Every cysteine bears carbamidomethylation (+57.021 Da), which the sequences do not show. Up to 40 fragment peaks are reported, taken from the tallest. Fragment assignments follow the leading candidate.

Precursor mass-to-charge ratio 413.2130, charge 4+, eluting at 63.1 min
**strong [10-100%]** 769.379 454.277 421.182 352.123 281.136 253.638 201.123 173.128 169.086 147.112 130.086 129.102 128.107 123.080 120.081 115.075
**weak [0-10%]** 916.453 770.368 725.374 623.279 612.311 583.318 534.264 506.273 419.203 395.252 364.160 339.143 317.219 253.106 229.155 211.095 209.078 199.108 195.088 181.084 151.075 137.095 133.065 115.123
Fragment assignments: 147.11 y1 | 317.22 y3 | 454.28 y4 | 583.32 y5 | 769.38 y7 | 916.45 y8 | 612.31 y11^2+ | 201.12 b2 | 534.26 b10^2+ | 129.10 y1-H2O | 130.09 y1-NH3 | 506.27 y9-H2O^2+ | 173.13 a2 | 195.09 int HG | 364.16 int PEH | 421.18 int PEHG | 120.08 imm(F)
Suggested sequence: TVPEHGIFGEEHGLK [0.99]
PTMs: none | Molecular formula: C74H112N20O23 | Monoisotopic mass: 1648.8209 Da | Error: +1.2 ppm | Explained intensity: 65% | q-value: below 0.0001 | Measured neutral mass: 1648.823 Da | Residues the ladder does not order: T1-V2, P3-E4, H5-I7, G9-E10, G13-L14

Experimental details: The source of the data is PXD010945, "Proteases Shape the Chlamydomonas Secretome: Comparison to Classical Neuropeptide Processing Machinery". The sample material stems from Chlamydomonas reinhardtii. Sample conditions: material: soluble secretome of mating gametes; extract: SDS-PAGE gel slice, tryptic digest. Protease used: trypsin. Mass spectrometer used: Orbitrap Fusion.